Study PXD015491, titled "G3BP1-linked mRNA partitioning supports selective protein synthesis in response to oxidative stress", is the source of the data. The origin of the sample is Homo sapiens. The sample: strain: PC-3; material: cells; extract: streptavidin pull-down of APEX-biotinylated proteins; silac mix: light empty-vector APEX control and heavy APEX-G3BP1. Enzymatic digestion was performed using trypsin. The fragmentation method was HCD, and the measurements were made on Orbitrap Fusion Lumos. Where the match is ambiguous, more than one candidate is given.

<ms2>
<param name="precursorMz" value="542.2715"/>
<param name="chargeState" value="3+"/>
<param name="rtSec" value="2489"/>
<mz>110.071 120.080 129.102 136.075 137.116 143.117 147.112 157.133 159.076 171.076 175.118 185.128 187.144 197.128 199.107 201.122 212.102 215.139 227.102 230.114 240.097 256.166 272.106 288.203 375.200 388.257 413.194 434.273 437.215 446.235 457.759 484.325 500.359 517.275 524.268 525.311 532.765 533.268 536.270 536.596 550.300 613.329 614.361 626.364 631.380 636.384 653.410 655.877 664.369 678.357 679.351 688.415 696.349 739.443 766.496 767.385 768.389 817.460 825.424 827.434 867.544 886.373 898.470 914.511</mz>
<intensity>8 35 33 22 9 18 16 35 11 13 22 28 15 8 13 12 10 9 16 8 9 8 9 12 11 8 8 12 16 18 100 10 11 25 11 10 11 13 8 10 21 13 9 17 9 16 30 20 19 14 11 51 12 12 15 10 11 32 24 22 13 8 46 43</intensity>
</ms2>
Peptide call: C(pyrocam)KQVEEELTHLQK (confidence 0.40)
Marked peaks: [(110.071, "imm(H)"), (129.102, "y(1)-H2O"), (147.112, "y(1)"), (272.106, "b(2)"), (388.257, "y(3)"), (525.311, "y(4)"), (536.270, "prec-H2O+++"), (536.596, "prec-NH3+++"), (613.329, "y(10)++"), (626.364, "y(5)"), (739.443, "y(6)"), (886.373, "b(7)")]